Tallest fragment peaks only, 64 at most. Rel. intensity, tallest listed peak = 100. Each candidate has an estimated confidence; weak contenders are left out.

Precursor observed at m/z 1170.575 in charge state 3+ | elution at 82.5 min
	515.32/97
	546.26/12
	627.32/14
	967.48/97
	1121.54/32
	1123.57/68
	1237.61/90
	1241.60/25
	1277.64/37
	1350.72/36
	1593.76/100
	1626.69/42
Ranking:
#1 AESKYSVEQVGVTVEFYGGELNGVSYSDPATVK	highly likely
Molecular formula: C156H237N37O55 | Calculated mass: 3508.6886 Da | Matched intensity: 86% | Cleavages seen: 8 of 32 | Species: Arabidopsis thaliana | Neutral mass: 3508.703 Da | Order not fixed by the main ion series: A1-V10, G11-V12, T13-Y17, G18-E20, G23-V24, S25-D28, P29-K33
Assignments: 515.32 y5; 967.48 y9; 1123.57 y11; 1237.61 y12; 1350.72 y13; 1593.76 y16; 1121.54 b10; 1277.64 b12

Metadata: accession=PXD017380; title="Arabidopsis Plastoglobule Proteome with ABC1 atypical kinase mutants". The sample derives from Arabidopsis thaliana. Sample conditions: strain: Col-0; time: 2.5 weeks growth; medium: soil, 16 hour photoperiod. Protein digestion was performed with trypsin. Spectrometer: Q Exactive.